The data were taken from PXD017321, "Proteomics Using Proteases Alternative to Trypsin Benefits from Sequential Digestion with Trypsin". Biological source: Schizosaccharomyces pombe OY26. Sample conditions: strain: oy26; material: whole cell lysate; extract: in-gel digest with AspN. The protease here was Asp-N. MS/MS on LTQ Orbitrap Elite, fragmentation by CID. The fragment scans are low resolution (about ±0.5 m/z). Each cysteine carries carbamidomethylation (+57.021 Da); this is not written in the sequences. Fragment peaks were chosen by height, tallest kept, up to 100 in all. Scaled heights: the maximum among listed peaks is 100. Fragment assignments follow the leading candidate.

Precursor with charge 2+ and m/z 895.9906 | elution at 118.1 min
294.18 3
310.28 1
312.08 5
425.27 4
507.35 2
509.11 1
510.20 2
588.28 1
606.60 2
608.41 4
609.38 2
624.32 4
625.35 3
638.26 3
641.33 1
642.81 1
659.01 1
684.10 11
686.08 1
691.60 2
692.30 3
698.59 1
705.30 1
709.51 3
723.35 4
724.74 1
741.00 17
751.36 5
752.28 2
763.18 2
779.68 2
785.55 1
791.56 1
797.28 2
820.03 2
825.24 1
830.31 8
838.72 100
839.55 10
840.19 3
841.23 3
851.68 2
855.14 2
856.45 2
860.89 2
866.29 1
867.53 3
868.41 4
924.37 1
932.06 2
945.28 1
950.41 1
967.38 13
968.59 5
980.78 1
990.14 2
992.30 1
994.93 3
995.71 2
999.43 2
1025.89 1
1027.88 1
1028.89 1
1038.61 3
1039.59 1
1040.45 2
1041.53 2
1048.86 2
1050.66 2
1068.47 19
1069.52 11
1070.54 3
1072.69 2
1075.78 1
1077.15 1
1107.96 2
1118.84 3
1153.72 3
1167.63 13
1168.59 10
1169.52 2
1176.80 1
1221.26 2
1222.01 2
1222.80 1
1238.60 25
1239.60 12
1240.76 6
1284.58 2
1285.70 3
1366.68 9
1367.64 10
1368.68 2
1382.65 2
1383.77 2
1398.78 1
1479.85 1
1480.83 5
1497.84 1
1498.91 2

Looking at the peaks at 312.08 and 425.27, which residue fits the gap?
The gap comes to 113.19. The residue that fits is leucine or isoleucine (L/I), residue mass 113.08.

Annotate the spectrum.
638.26 y5, 751.36 y6, 967.38 y8, 1068.47 y9, 1167.63 y10, 1238.60 y11, 1366.68 y12, 684.10 y12^2, 838.72 y15^2, 312.08 b3, 425.27 b4, 624.32 b6, 723.35 b7, 1153.72 b11, 1480.83 b14-NH3, 752.28 y6 iso1, 1069.52 y9 iso1, 1168.59 y10 iso1, 1239.60 y11 iso1, 1367.64 y12 iso1

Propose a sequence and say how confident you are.
#1 DPVIKAVTSEIMNVFK, near certain

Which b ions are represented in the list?
b3, b4, b6, b7 and b11.

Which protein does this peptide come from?
Lon protease homolog, mitochondrial (pim1, Q09769), residues 339 to 354.

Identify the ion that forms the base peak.
Peak at m/z 838.72, assigned y15^2: the last 15 residues (PVIKAVTSEIMNVFK), charge 2+.

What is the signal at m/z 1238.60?
m/z 1238.60: y11, the last 11 residues (AVTSEIMNVFK), charge 1+.